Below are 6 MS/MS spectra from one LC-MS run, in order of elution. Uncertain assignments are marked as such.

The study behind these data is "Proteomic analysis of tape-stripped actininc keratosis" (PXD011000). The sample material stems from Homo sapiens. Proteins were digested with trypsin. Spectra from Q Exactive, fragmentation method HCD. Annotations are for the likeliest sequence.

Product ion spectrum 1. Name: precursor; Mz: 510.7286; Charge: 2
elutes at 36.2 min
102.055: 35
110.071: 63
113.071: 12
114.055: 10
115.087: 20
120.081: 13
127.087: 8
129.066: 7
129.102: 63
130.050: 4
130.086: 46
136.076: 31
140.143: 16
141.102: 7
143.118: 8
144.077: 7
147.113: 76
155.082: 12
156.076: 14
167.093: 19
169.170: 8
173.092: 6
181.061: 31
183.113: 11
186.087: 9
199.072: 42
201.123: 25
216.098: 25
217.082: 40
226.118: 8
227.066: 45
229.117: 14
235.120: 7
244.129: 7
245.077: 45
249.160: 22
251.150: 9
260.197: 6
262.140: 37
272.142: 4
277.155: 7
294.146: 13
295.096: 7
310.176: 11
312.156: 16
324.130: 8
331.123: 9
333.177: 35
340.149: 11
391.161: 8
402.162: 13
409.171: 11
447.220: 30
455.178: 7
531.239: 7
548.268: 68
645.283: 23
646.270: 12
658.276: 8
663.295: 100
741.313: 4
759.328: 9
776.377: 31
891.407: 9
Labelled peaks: 102.06 -> a1 | 129.10 -> y1-H2O | 130.09 -> y1-NH3 | 147.11 -> y1 | 186.09 -> internal NA | 201.12 -> internal DL-CO | 216.10 -> internal TN | 217.08 -> a2 | 227.07 -> b2-H2O | 229.12 -> internal DL | 244.13 -> y2-H2O | 245.08 -> b2 | 262.14 -> y2 | 331.12 -> internal DTN | 333.18 -> y3 | 340.15 -> b3-H2O | 402.16 -> internal DTNA | 447.22 -> y4 | 455.18 -> b4-H2O | 531.24 -> y5-NH3 | 548.27 -> y5 | 645.28 -> y6-H2O | 646.27 -> y6-NH3 | 663.30 -> y6 | 776.38 -> y7 | 891.41 -> y8
Suggested sequence: EDLDTNADK
Chance of being right: 0.99

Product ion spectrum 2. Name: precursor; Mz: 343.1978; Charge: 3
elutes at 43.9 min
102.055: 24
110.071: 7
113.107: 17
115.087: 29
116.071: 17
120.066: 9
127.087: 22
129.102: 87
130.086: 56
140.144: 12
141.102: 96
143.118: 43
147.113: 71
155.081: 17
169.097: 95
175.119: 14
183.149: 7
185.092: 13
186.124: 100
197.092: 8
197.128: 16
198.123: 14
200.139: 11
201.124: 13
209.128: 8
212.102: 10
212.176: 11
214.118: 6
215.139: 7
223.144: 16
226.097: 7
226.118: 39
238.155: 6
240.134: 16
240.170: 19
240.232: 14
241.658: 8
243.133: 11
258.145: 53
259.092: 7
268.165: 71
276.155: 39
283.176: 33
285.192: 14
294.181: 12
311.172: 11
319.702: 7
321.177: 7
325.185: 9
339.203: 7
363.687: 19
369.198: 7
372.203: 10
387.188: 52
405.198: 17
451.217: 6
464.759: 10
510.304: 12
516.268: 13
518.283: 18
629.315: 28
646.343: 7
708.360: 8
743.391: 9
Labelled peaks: 102.06 -> Imm-E | 129.10 -> a1 | 130.09 -> y1-NH3 | 147.11 -> y1 | 258.15 -> y2-H2O | 268.17 -> b2-NH3 | 276.16 -> y2 | 285.19 -> b2 | 339.20 -> internal PQL | 363.69 -> y6-NH3(2+) | 372.20 -> y6(2+) | 387.19 -> y3-H2O | 405.20 -> y3 | 510.30 -> b4 | 518.28 -> y4 | 629.32 -> y5-NH3 | 646.34 -> y5 | 743.39 -> y6
Suggested sequence: (+57.02)-VKPQLEEK
Chance of being right: 0.50
Competing matches: VK(+57.02)PQLEEK, probability 0.40
Too few site-determining ions to place the modification firmly.

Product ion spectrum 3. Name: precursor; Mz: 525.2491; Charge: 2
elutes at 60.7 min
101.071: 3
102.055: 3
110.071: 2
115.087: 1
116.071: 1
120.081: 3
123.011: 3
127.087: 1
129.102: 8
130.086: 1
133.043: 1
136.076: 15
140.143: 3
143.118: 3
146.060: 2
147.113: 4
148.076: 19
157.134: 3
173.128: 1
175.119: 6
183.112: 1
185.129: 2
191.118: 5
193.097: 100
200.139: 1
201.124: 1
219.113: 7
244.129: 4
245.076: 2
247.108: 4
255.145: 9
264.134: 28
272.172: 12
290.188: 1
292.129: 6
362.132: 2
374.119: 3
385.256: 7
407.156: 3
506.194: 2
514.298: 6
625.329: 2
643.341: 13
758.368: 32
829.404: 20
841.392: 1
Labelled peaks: 102.06 -> Imm-E | 136.08 -> Imm-Y | 175.12 -> y1 | 193.10 -> a1 | 245.08 -> internal DE | 255.15 -> y2-NH3 | 264.13 -> a2 | 272.17 -> y2 | 292.13 -> b2 | 374.12 -> internal DEE | 385.26 -> y3 | 407.16 -> b3 | 514.30 -> y4 | 625.33 -> y5-H2O | 643.34 -> y5 | 758.37 -> y6 | 829.40 -> y7
Suggested sequence: (+57.02)-YADEEIPR
Chance of being right: 0.85

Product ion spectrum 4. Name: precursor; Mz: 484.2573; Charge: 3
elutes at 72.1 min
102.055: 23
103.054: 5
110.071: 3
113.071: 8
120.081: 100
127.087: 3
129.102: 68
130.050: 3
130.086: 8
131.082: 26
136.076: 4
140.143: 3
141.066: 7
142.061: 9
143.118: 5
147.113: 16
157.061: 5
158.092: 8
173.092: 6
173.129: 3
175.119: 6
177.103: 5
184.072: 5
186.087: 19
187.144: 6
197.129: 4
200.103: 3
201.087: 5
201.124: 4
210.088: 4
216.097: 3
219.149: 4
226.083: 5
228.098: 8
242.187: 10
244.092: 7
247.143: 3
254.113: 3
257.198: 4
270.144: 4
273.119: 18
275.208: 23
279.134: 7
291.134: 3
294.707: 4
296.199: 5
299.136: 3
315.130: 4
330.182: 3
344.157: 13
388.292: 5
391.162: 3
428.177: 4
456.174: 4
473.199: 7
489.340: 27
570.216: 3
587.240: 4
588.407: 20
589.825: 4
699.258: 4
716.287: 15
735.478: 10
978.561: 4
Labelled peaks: 102.06 -> Imm-E | 120.08 -> Imm-F | 129.10 -> y1-H2O | 130.09 -> y1-NH3 | 131.08 -> a1 | 147.11 -> y1 | 158.09 -> internal NA-CO | 173.09 -> internal AE-CO | 173.13 -> internal VT-CO | 186.09 -> internal NA | 201.09 -> internal AE | 201.12 -> internal VT | 216.10 -> internal EN-CO | 219.15 -> internal FV-CO | 226.08 -> internal EN-H2O | 242.19 -> internal IK | 244.09 -> internal EN | 247.14 -> internal FV | 257.20 -> y2-H2O | 273.12 -> b2 | 275.21 -> y2 | 294.71 -> y5(2+) | 315.13 -> internal NAE | 344.16 -> b3 | 388.29 -> y3 | 391.16 -> internal NEF | 456.17 -> b4-NH3 | 473.20 -> b4 | 489.34 -> y4 | 570.22 -> b5-NH3 | 587.24 -> b5 | 588.41 -> y5 | 589.83 -> y10(2+) | 699.26 -> b6-NH3 | 716.29 -> b6 | 735.48 -> y6 | 978.56 -> y8
Suggested sequence: (+57.02)-TNAENEFVTIKK
Chance of being right: 0.75

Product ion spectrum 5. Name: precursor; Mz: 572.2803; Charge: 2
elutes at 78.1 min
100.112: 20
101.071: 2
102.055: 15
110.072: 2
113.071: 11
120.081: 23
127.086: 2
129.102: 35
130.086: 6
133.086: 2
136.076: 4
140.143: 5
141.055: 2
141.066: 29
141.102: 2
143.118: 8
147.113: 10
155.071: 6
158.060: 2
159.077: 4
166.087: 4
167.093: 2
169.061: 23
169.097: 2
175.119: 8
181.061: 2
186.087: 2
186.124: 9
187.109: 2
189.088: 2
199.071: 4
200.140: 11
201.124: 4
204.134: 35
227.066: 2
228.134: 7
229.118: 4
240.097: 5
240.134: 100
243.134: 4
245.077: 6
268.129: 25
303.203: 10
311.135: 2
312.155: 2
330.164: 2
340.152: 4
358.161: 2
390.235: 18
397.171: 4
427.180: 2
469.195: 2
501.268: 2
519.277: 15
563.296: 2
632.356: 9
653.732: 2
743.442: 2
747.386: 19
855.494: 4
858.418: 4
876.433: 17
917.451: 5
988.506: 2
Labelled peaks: 102.06 -> Imm-E | 129.10 -> y1-H2O | 130.09 -> y1-NH3 | 141.07 -> a2 | 147.11 -> y1 | 169.06 -> b2 | 186.12 -> y2-H2O | 187.11 -> y2-NH3 | 201.12 -> internal VE-CO | 204.13 -> y2 | 227.07 -> internal ED-H2O | 229.12 -> internal VE | 240.13 -> a3 | 243.13 -> internal LE | 245.08 -> internal ED | 268.13 -> b3 | 303.20 -> y3 | 312.16 -> internal LES-H2O | 330.16 -> internal LES | 340.15 -> internal EDL-H2O | 358.16 -> internal EDL | 390.24 -> y4 | 397.17 -> b4 | 501.27 -> y5-H2O | 519.28 -> y5 | 632.36 -> y6 | 747.39 -> y7 | 858.42 -> y8-H2O | 876.43 -> y8
Suggested sequence: D(-18.01)AVEDLESVGK
Chance of being right: 0.90

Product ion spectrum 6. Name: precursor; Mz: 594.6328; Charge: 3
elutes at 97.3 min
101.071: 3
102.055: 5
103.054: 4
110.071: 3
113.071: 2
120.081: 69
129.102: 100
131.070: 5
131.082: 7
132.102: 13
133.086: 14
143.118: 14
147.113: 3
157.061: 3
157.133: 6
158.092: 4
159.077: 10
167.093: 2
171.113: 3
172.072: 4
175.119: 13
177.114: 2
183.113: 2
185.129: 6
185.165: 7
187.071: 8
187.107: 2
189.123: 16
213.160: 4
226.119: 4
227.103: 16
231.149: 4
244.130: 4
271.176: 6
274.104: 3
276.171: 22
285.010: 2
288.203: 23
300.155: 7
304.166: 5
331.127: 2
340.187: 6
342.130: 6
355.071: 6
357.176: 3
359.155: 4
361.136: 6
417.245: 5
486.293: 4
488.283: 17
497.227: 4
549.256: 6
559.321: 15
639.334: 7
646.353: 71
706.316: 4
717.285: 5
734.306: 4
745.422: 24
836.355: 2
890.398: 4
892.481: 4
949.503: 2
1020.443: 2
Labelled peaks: 102.06 -> Imm-E | 120.08 -> Imm-F | 129.10 -> a1 | 131.08 -> internal SA-CO | 158.09 -> y1-NH3 | 159.08 -> internal SA | 172.07 -> internal GN | 175.12 -> y1 | 187.11 -> internal VS | 244.13 -> internal DK | 271.18 -> y2-NH3 | 276.17 -> a2 | 288.20 -> y2 | 304.17 -> b2 | 359.16 -> internal DKD | 417.25 -> y3 | 488.28 -> y4 | 559.32 -> y5 | 646.35 -> y6 | 745.42 -> y7 | 890.40 -> b8 | 892.48 -> y8 | 949.50 -> y9 | 1020.44 -> b9-NH3
Suggested sequence: (+57.02)-VFDKDGNGFVSAAELR
Chance of being right: 0.75